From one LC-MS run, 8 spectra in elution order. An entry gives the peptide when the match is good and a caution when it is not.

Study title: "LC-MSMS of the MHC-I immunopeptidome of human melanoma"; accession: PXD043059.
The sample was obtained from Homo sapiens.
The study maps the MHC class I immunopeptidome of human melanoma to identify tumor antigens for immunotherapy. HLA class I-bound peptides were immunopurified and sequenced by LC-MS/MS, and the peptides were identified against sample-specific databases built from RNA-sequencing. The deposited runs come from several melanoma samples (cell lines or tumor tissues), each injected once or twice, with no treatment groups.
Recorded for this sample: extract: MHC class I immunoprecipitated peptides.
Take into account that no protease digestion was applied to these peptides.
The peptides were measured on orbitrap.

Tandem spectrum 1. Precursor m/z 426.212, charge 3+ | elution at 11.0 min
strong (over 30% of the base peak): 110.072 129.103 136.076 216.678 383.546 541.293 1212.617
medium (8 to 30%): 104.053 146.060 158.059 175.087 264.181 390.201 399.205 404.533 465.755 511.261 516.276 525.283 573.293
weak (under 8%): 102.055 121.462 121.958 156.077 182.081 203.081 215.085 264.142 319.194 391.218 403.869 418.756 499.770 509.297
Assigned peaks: no assignments
Best candidate: not identified

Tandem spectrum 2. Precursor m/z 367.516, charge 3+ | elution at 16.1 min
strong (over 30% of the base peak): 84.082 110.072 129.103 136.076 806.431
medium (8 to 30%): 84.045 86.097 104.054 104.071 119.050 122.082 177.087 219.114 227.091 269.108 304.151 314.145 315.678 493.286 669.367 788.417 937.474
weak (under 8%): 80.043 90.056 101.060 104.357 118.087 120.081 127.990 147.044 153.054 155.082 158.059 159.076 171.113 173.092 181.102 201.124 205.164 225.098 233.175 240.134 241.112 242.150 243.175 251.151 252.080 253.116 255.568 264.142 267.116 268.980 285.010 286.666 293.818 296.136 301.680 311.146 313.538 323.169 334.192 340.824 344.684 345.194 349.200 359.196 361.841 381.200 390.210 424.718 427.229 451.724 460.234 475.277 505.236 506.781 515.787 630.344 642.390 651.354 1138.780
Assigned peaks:
K-NH3 immonium	84.082
L/I immonium	86.097
y1	90.056
M immonium	104.054
H immonium	110.072
Y immonium	136.076
y2-H2O	159.076
y2	177.087
internal HS	225.098
internal MH-CO	241.112
internal IH	251.151
a2	267.116
internal MH	269.108
y3-H2O	296.136
y3	314.145
parent-NH3 3+	361.841
y4	427.229
y8-H2O 2+	460.234
internal HNKI	493.286
y6-H2O	651.354
y6	669.367
y7-H2O	788.417
y7	806.431
y8	937.474
Best candidate: YMHNKIHSA
Probability correct: 99%
Close rivals: n/a

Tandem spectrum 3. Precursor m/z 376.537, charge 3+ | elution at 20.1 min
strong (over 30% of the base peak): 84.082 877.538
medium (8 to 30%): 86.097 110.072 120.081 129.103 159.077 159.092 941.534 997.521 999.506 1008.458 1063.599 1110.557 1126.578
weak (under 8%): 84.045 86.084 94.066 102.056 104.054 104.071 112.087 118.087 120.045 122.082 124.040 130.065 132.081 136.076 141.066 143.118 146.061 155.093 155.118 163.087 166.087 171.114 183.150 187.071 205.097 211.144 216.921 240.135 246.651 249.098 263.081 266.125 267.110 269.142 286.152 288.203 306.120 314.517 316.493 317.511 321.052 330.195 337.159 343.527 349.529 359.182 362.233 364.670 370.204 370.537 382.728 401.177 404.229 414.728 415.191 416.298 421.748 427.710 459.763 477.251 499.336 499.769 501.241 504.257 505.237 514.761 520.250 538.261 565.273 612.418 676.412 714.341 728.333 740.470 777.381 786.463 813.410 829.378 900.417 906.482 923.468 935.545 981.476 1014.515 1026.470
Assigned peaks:
E-H2O immonium	84.045
K-NH3 immonium	84.082
E immonium	102.056
H immonium	110.072
W immonium	159.092
y1	205.097
b2-NH3	211.144
y5 2+	364.670
y6 2+	415.191
y5	728.333
y6	829.378
y7	900.417
y8-H2O	981.476
Best candidate: KVATHEKEW
Probability correct: 55%
Close rivals: something else, probability 45%

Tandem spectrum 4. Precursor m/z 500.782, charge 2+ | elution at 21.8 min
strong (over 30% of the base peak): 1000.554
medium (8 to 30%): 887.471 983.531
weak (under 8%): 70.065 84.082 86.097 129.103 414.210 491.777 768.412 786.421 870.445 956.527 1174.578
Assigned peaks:
P immonium	70.065
L/I immonium	86.097
b3	414.210
parent-H2O 2+	491.777
b6	768.412
parent	1000.554
Best candidate: REQPTRTI
Probability correct: 35%
Close rivals: something else, probability 65%

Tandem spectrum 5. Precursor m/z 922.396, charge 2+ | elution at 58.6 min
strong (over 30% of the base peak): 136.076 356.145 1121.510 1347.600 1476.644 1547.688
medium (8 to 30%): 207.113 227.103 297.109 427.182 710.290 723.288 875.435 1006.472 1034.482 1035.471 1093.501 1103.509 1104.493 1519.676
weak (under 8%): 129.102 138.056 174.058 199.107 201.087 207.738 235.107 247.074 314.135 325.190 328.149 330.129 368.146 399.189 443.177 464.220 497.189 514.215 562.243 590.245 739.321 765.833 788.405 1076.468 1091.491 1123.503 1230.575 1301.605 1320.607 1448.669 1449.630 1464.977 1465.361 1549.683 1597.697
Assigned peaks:
Y immonium	136.076
internal PE-CO	199.107
internal EA	201.087
internal AY-CO	207.113
internal PE	227.103
internal AY	235.107
b2	247.074
y2	297.109
internal SPE	314.135
internal PNL	325.190
internal EEA	330.129
internal PEE	356.145
y3	368.146
internal PEEA	427.182
internal SPEE	443.177
y4	497.189
internal PEEAY	590.245
b6	710.290
y6	723.288
b14-NH3 2+	765.833
b9	1034.482
b10-H2O	1103.509
b10-NH3	1104.493
b10	1121.510
b12	1347.600
b13	1476.644
b14	1547.688
y14	1597.697
Best candidate: MDSGYRPNLSPEEAYD
Probability correct: 90%
Close rivals: n/a

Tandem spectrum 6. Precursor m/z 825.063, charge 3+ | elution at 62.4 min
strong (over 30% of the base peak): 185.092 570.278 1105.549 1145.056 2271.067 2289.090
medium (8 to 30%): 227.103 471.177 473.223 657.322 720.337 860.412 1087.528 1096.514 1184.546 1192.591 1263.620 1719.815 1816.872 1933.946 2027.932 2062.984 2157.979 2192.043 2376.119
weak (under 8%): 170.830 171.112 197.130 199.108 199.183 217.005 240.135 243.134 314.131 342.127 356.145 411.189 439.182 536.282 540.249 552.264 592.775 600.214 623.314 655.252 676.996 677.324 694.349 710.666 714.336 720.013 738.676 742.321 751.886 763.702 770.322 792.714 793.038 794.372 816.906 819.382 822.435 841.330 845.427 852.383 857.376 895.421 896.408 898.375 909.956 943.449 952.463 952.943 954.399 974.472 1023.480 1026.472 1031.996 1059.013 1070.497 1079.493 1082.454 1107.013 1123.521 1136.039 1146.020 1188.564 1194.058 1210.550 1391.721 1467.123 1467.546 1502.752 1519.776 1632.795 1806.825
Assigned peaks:
internal GI	171.112
b2	185.092
internal PE-CO	199.108
internal PE	227.103
y2-H2O	243.134
internal PDE	342.127
internal PEE	356.145
b4	411.189
internal PPDE	439.182
y4	473.223
internal PLTHS	536.282
y5-H2O	552.264
y5	570.278
internal PEEDE	600.214
y12-H2O 2+	623.314
b6	655.252
y14-NH3 2+	751.886
y21 3+	763.702
y22 3+	792.714
y7	794.372
parent-NH3 3+	819.382
b8	841.330
y8	895.421
y17 2+	909.956
b18-H2O 2+	943.449
b18 2+	952.463
b9	954.399
y19-NH3 2+	1023.480
y19 2+	1031.996
b10	1082.454
y10-H2O	1087.528
y20 2+	1096.514
y10	1105.549
b21 2+	1107.013
y21-H2O 2+	1136.039
y21 2+	1145.056
y22 2+	1188.564
y11	1192.591
b11	1210.550
y12	1263.620
y13	1391.721
y14-NH3	1502.752
y14	1519.776
b17	1816.872
y18	1933.946
y19	2062.984
y20	2192.043
y21-H2O	2271.067
y21	2289.090
y22	2376.119
Best candidate: PSPEEDEGIQKASPLTHSPPDEL
Probability correct: 99%
Close rivals: n/a

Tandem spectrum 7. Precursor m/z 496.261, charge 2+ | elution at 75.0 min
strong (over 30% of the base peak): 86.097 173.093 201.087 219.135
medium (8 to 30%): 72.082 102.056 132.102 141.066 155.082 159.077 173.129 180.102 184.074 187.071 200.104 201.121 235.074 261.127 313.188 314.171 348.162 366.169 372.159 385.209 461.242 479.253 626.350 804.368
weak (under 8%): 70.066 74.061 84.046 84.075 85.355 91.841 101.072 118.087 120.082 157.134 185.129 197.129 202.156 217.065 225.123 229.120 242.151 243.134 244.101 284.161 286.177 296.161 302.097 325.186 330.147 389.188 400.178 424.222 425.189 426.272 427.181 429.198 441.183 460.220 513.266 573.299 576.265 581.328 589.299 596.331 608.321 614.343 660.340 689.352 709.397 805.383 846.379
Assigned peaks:
E-H2O immonium	84.046
L/I immonium	86.097
Q immonium	101.072
E immonium	102.056
y1	132.102
internal IA-CO	157.134
a2	173.093
internal IA	185.129
internal AQ	200.104
b2	201.087
y2-H2O	201.121
internal M[Oxidation]S-H2O	217.065
y2	219.135
internal EI-H2O	225.123
internal M[Oxidation]S	235.074
internal QL	242.151
internal EI	243.134
internal LM[Oxidation]	261.127
a3	286.177
b3-H2O	296.161
internal IAQ	313.188
b3	314.171
y3-H2O	348.162
y3	366.169
b4	385.209
internal QLM[Oxidation]	389.188
internal IAQL	426.272
internal AQLM[Oxidation]	460.220
y4-H2O	461.242
y4	479.253
b5	513.266
y5-H2O	589.299
b6	626.350
y6-H2O	660.340
Best candidate: AEIAQLM[Oxidation]SL
Probability correct: 98%
Close rivals: n/a

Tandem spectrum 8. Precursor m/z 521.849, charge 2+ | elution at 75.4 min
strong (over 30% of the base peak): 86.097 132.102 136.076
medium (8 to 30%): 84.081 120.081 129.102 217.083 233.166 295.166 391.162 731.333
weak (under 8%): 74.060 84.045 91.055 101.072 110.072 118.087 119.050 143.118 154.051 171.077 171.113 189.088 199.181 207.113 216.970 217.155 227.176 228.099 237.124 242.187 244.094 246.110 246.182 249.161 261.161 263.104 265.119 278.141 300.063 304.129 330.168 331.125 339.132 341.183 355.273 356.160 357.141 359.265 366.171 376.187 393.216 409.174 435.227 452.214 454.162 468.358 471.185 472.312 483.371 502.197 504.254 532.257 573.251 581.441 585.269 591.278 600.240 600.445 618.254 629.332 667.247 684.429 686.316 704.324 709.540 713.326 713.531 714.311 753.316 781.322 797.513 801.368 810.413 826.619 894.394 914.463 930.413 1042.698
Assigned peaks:
a1	74.060
K-NH3 immonium	84.081
L/I immonium	86.097
y1-H2O	129.102
a2	189.088
b2	217.083
y2	246.182
b3	330.168
internal LLK	355.273
y3	359.265
internal LLKL	468.358
y5	600.445
b6	684.429
y6	713.531
b7	797.513
y7	826.619
Best candidate: TDLLKLLVK
Probability correct: 55%
Close rivals: something else, probability 45%